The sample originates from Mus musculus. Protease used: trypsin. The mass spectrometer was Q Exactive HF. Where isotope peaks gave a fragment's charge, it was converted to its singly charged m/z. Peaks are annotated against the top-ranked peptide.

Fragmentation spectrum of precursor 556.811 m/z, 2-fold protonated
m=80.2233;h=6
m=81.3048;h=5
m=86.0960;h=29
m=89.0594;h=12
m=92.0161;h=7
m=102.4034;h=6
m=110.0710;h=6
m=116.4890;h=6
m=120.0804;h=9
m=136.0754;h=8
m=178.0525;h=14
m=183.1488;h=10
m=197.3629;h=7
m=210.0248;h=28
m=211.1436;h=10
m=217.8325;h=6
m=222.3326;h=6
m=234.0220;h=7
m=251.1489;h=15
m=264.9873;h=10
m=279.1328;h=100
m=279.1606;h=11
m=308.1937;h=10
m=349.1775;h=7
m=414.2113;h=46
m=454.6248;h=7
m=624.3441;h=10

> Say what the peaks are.
279.1328: y2 +PY, 251.1489: b2 +IH, 414.2113: b3 +Y, 624.3441: b5 +PL, 183.1488: internal-PL-CO, 211.1436: internal-PL, 86.0960: immonium L/I, 110.0710: immonium H, 136.0754: immonium Y

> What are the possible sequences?
IHYPLPLPY
Assignment confidence: 0.95
Alternative assignments: none